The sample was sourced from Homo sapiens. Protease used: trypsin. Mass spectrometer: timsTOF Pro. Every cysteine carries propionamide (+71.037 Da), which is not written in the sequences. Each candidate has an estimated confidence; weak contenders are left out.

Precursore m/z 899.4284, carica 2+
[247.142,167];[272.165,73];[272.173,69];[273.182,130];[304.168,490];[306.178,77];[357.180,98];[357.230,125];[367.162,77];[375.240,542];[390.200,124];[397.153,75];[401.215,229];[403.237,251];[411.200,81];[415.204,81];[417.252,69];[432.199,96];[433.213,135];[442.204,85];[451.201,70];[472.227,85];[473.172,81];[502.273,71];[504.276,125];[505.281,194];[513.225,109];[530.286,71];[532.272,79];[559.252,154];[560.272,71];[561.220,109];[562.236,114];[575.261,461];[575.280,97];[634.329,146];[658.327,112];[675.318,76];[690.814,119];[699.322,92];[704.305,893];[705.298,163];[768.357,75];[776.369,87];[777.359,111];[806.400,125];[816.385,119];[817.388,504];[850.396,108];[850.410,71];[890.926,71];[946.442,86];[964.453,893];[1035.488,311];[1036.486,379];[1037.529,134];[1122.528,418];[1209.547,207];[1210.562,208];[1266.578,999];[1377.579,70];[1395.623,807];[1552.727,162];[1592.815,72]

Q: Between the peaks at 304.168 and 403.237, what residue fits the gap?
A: The step is 99.069; valine (V) has residue mass 99.068 and matches it.

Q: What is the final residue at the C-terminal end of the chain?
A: Arginine [R].

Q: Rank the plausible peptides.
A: VFGVEGSSAFLECEPR
Chance of being right: 0.99

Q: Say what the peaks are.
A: 272.173 y2 | 401.215 y3 | 575.261 y4 | 704.305 y5 | 817.388 y6 | 964.453 y7 | 1035.488 y8 | 1122.528 y9 | 1209.547 y10 | 1266.578 y11 | 1395.623 y12 | 776.369 y14++ | 247.142 b2 | 304.168 b3 | 403.237 b4 | 532.272 b5 | 946.442 y7-H2O | 658.327 b7-H2O | 816.385 b9-H2O | 375.240 a4 | 890.926 precursor-NH3++ | 390.200 internal-FLE | 1036.486 y8 iso1

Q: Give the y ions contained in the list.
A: y2, y3, y4, y5, y6, y7, y8, y9, y10, y11, y12 and y14.

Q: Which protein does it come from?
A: Semaphorin-3B (SEMA3B, Q13214), residues 580 to 595.

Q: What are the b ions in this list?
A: b2, b3, b4 and b5.

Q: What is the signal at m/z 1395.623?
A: m/z: 1395.623 | Ion: y12 | Description: the last 12 residues (EGSSAFLECEPR), charge 1+